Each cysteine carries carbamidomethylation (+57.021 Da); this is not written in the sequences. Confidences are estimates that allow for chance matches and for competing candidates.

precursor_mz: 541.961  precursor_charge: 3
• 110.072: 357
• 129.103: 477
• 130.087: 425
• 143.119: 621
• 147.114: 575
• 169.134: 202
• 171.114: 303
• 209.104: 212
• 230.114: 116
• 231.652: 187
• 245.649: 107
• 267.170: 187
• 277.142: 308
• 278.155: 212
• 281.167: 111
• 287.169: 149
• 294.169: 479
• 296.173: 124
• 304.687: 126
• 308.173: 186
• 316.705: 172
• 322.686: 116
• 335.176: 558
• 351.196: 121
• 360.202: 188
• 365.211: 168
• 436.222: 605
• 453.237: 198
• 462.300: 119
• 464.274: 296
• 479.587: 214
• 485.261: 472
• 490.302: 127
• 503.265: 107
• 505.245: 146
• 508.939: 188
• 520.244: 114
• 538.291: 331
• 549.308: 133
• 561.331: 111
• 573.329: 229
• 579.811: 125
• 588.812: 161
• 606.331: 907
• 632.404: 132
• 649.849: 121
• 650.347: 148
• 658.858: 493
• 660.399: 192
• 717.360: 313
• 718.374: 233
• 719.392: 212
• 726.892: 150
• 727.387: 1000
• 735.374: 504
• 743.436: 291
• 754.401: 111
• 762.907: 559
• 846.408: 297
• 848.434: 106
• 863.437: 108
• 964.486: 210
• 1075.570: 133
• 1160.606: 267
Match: VAHRPVTQQ(deam)GLTGMK [0.99]
Monoisotopic mass: 1622.8563 Da; Backbone bonds with an ion: 14 of 14; Protein match: Intraflagellar transport protein 74 homolog (IFT74, Q96LB3); Protein positions: 67-81; Organism: Homo sapiens
Ions assigned:
- 727.387: y13++
- 606.331: y6
- 143.119: a2
- 436.222: y4
- 147.114: y1
- 762.907: y14++
- 335.176: y3
- 735.374: y7
- 658.858: y12++
- 294.169: int. HR
- 129.103: y1-H2O
- 485.261: y13+++
- 130.087: y1-NH3
- 110.072: imm H
- 538.291: b10++
- 717.360: y7-H2O
- 171.114: b2
- 846.408: y8-NH3
- 464.274: b4
- 743.436: b7-H2O
- 1160.606: y11
- 718.374: y13-H2O++
- 209.104: int. AH
- 278.155: y2
- 964.486: y9
- 660.399: b6
- 508.939: y14+++
- 308.173: b3
- 650.347: y12-NH3++
- 1075.570: b10
- 549.308: y5
- 632.404: a6
- 649.849: y12-H2O++
- 230.114: int. TQ
- 754.401: y14-NH3++
- 561.331: b5
- 281.167: b5++
- 863.437: y8

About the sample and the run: This sample is of Homo sapiens origin. Digest: trypsin. MS/MS fragmentation: HCD.